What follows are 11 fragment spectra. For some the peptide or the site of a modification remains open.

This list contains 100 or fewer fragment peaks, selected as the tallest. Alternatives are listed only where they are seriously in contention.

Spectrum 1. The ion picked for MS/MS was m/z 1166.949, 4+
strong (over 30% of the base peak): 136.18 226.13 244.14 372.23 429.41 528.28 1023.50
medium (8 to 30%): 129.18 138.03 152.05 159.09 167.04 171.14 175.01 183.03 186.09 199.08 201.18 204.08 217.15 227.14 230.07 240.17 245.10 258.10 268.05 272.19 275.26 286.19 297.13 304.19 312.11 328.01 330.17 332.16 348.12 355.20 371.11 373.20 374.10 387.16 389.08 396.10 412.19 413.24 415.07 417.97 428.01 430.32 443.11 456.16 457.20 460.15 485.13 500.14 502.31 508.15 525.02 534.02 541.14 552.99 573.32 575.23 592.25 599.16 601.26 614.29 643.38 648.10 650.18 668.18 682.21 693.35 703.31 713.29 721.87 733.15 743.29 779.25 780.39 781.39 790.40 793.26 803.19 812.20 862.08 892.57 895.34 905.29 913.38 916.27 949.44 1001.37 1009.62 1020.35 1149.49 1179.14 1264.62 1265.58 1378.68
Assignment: no confident match

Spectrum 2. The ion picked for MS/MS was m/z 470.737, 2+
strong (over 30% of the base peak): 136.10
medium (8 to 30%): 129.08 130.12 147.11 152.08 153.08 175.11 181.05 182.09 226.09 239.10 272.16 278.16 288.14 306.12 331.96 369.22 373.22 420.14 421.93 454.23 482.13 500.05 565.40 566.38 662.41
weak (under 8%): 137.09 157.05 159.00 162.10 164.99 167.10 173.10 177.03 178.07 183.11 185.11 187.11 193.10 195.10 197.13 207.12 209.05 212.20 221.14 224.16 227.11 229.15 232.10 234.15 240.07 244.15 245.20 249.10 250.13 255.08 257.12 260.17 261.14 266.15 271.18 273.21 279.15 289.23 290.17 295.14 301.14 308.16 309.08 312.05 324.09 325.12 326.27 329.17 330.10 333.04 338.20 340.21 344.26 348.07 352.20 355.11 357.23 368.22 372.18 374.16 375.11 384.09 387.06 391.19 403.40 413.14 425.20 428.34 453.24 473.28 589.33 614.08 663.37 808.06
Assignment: T[Phospho]PPPVPPR
Conf.: 99%
Not ruled out: none in contention
Ions assigned:
- y(1), 175.11
- b(2)-H3PO4, 181.05
- y(2), 272.16
- b(3)-H3PO4, 278.16
- y(6)^2, 331.96
- y(3)-NH3, 352.20
- y(3), 369.22
- p-H3PO4^2, 421.93
- y(5), 565.40
- y(6), 662.41

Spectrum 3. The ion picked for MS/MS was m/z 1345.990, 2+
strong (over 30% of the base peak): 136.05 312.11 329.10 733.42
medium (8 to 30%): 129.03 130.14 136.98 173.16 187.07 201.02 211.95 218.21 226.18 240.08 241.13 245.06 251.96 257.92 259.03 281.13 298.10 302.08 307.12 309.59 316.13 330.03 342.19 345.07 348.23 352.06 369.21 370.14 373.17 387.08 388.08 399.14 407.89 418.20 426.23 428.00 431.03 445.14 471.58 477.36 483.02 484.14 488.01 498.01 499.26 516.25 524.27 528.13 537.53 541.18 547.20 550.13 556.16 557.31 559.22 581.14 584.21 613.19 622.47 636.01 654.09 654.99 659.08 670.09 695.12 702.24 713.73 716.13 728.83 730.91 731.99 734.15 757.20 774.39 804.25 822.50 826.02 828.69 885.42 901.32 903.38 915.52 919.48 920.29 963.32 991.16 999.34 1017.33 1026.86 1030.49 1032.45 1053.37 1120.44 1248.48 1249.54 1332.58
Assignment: unassigned

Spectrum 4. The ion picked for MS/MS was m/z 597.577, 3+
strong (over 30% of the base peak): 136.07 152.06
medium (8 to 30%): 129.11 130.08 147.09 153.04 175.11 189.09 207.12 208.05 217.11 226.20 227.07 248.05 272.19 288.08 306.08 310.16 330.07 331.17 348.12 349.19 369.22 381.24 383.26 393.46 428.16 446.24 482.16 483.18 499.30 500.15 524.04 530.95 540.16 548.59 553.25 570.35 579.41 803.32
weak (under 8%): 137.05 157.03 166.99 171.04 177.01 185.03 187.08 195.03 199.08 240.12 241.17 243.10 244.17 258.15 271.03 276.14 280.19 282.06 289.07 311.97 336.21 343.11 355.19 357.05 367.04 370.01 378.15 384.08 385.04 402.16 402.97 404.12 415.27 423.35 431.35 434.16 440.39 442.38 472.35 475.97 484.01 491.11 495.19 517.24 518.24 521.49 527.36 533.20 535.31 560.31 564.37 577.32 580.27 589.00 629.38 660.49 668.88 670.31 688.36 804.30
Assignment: SENSSTQSS[Phospho]PEMPTTK
Conf.: 40%
Not ruled out: SENSS[Phospho]TQSSPEMPTTK, 20%; SENS[Phospho]STQSSPEMPTTK, 20%; SENSSTQS[Phospho]SPEMPTTK, 10%
Ions assigned for the leading candidate:
- y(1)-H2O, 129.11
- y(1), 147.09
- y(3)^2, 175.11
- a(2), 189.09
- b(2)-H2O, 199.08
- b(2), 217.11
- y(2), 248.05
- y(3), 349.19
- y(4), 446.24
- y(5), 577.32
- y(6)-H2O, 688.36

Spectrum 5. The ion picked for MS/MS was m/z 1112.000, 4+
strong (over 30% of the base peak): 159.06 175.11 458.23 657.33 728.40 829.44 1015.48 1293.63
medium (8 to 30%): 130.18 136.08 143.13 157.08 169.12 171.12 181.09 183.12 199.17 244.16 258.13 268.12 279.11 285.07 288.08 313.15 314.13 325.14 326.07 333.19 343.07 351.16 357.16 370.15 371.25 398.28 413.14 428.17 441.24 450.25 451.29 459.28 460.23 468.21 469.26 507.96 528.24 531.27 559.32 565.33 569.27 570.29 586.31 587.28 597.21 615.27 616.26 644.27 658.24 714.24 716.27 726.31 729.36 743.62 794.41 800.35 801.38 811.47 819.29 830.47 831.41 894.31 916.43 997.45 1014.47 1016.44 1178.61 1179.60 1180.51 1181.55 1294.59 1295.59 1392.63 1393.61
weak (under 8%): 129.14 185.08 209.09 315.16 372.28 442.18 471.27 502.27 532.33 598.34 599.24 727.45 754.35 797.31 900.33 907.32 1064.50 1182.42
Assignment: not identified

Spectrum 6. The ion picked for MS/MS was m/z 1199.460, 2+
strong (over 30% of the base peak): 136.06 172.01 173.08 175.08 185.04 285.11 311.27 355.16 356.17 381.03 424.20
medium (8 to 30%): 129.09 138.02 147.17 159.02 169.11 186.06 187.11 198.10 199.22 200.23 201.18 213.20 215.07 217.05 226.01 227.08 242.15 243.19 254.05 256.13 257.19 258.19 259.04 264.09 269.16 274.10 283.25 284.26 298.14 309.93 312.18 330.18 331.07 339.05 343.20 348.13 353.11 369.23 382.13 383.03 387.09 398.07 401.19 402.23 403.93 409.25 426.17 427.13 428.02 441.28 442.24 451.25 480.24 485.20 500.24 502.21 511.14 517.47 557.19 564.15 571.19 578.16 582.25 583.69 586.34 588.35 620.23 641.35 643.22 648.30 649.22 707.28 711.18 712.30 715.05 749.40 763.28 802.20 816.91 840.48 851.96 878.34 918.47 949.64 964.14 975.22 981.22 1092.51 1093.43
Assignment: NGILAIEGTGS[Phospho]DVDDDMS[Phospho]GDEK
Conf.: 55%
Not ruled out: NGILAIEGT[Phospho]GSDVDDDMS[Phospho]GDEK, 45%
Ions assigned for the leading candidate:
- y(1), 147.17
- b(2), 172.01
- a(3), 257.19
- b(3), 285.11
- b(4)-NH3, 381.03
- b(4), 398.07
- a(5), 441.28
- b(5)-H2O, 451.25
- b(6), 582.25
- y(6)-H3PO4, 648.30
- b(7), 711.18
- y(7)-H3PO4, 763.28
- y(8)-H3PO4, 878.34

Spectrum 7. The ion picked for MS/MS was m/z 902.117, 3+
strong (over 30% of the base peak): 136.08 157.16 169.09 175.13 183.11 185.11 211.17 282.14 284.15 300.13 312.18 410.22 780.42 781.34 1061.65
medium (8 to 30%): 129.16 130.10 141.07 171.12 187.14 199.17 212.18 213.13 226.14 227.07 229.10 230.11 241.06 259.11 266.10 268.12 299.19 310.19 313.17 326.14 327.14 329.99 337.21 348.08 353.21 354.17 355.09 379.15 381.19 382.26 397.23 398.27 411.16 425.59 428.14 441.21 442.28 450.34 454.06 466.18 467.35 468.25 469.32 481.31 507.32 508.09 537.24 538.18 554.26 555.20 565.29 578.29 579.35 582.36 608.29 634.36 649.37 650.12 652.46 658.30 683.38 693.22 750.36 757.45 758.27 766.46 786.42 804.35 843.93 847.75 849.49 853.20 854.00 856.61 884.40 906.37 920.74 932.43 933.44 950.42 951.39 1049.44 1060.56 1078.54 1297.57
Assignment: ALDPAPLAQPTPLGSVQTS[Phospho]PELEHR
Conf.: 95%
Not ruled out: none in contention
Ions assigned:
- a(2), 157.16
- y(1), 175.13
- b(2), 185.11
- b(3)-H2O, 282.14
- b(3), 300.13
- y(2), 312.18
- b(4), 397.23
- y(3), 441.21
- b(5), 468.25
- y(4), 554.26
- b(6), 565.29
- y(5), 683.38
- y(6), 780.42
- y(6) 13C, 781.34
- y(7)-H3PO4 or a(9), 849.49
- y(8)-H3PO4, 950.42
- y(8)-H3PO4 13C, 951.39
- y(19)-H2O^2, 1061.65
- y(9)-H3PO4, 1078.54

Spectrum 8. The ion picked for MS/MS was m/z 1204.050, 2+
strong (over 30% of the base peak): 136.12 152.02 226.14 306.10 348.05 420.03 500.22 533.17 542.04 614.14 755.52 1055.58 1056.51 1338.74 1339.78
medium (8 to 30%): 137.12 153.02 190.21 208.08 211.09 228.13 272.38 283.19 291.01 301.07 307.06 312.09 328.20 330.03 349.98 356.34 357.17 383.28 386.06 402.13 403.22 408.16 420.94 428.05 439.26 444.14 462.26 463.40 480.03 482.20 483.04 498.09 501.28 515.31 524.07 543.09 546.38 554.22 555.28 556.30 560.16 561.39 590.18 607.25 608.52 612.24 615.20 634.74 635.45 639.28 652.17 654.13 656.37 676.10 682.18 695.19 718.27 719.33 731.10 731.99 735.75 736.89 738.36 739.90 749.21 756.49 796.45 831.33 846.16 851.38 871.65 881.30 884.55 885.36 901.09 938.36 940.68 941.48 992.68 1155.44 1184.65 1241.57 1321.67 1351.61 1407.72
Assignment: ASSATDGQLAS[Phospho]PGENGEVRPGQAK
Conf.: 99%
Not ruled out: none in contention
Ions assigned:
- b(3)-H2O, 228.13
- y(3)-H2O, 328.20
- y(4), 403.22
- y(5), 500.22
- y(5) 13C, 501.28
- b(6), 533.17
- b(7), 590.18
- y(6), 656.37
- b(8), 718.27
- y(7), 755.52
- y(7) 13C, 756.49
- b(9), 831.33
- y(8), 884.55
- b(10)-NH3, 885.36
- y(9), 941.48
- y(10), 1055.58
- y(10) 13C, 1056.51
- y(11), 1184.65
- y(12), 1241.57
- y(13)-NH3, 1321.67
- y(13), 1338.74
- y(13) 13C, 1339.78
- y(14)-H3PO4, 1407.72

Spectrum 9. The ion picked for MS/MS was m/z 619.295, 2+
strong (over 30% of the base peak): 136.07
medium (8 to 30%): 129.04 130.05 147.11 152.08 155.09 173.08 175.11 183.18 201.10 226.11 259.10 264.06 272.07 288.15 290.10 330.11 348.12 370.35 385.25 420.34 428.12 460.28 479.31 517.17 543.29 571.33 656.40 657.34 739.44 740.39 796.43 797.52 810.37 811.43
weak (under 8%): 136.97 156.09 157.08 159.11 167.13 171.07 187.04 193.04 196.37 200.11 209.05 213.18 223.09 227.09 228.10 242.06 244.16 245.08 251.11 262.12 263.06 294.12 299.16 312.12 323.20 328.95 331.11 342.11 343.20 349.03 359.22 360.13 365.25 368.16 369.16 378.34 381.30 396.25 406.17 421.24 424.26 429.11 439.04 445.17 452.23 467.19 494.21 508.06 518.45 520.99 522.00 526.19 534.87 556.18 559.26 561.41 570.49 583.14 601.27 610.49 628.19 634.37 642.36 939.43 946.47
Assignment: AEEAT[Phospho]PVTALR
Conf.: 99%
Not ruled out: none in contention
Ions assigned:
- a(2), 173.08
- y(1), 175.11
- b(2)-H2O, 183.18
- b(2), 201.10
- y(2), 288.15
- b(3)-H2O, 312.12
- b(3), 330.11
- y(3), 359.22
- y(7)-H3PO4^2, 370.35
- y(4), 460.28
- y(5), 559.26
- y(6), 656.40
- y(6) 13C, 657.34
- y(7)-H3PO4, 739.44
- y(7)-H3PO4 13C, 740.39
- y(8)-H3PO4, 810.37
- y(8)-H3PO4 13C, 811.43
- y(9)-H3PO4, 939.43

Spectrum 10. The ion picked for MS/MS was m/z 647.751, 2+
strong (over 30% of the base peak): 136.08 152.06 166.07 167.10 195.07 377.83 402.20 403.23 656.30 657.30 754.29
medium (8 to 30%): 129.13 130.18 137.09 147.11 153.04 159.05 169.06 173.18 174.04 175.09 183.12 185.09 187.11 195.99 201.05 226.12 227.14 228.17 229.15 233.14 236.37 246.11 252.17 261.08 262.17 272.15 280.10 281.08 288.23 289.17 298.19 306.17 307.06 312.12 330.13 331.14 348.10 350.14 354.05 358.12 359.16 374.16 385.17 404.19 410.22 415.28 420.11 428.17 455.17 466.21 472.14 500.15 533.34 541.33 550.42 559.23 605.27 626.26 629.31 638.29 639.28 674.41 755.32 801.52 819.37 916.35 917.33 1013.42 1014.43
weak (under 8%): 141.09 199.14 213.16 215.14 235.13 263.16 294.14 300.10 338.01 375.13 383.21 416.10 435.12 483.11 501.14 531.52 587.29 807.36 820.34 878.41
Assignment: LS[Phospho]PYPSS[Phospho]PMR
Conf.: 90%
Not ruled out: LS[Phospho]PYPS[Phospho]SPMR, 10%
Ions assigned for the leading candidate:
- immonium Y, 136.08
- y(1), 175.09
- b(2)-H3PO4, 183.12
- b(3)-H3PO4 or y(5)-H3PO4^2, 280.10
- b(2), 281.08
- y(2)-NH3, 289.17
- y(2), 306.17
- a(3), 350.14
- y(6)^2, 377.83
- y(3)-H2O, 385.17
- y(3), 403.23
- y(3) 13C, 404.19
- b(4), 541.33
- y(5)-H3PO4, 559.23
- b(5), 638.29
- b(5) 13C, 639.28
- y(6)-H3PO4, 656.30
- y(6), 754.29
- y(6) 13C, 755.32
- y(7)-H3PO4, 819.37
- y(7)-H3PO4 13C, 820.34
- y(8)-H3PO4, 916.35
- y(7), 917.33
- y(8), 1014.43

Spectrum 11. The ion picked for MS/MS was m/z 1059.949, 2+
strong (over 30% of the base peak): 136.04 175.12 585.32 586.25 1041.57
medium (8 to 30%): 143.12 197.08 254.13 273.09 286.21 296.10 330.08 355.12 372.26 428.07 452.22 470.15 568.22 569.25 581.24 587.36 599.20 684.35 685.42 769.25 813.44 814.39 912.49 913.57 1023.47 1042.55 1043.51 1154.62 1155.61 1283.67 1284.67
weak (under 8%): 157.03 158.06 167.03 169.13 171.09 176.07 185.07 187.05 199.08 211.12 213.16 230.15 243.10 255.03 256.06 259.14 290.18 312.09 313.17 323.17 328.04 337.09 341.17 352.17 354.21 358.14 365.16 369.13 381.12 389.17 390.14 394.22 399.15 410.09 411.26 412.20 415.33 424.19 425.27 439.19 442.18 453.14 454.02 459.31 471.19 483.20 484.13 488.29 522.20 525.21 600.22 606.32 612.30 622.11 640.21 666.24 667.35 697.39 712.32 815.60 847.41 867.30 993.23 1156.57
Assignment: AVDS[Phospho]SS[Phospho]EEIEVEVPVVDR
Conf.: 50%
Not ruled out: AVDS[Phospho]S[Phospho]SEEIEVEVPVVDR, 35%; AVDSS[Phospho]S[Phospho]EEIEVEVPVVDR, 15%
Ions assigned for the leading candidate:
- a(2), 143.12
- b(2), 171.09
- y(1), 175.12
- y(2)-NH3, 273.09
- b(3), 286.21
- y(2), 290.18
- b(4)-H3PO4, 355.12
- y(3)-NH3, 372.26
- y(3), 389.17
- b(5)-H3PO4, 442.18
- b(4), 453.14
- y(4), 488.29
- b(5)-H2O, 522.20
- y(5)-NH3, 568.22
- y(5)-NH3 13C, 569.25
- y(5), 585.32
- y(5) 13C, 586.25
- y(6)-NH3, 667.35
- y(6), 684.35
- y(6) 13C, 685.42
- y(7), 813.44
- y(7) 13C, 814.39
- b(8)-H3PO4, 867.30
- y(8), 912.49
- y(8) 13C, 913.57
- y(9)-H2O, 1023.47
- y(9), 1041.57
- y(9) 13C, 1042.55
- y(10), 1154.62
- y(10) 13C, 1155.61
- y(11), 1283.67
- y(11) 13C, 1284.67

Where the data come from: This one is from Mus musculus. Measurements were performed with Orbitrap Fusion Lumos as the instrument. Fragment m/z values are accurate only to about 0.5.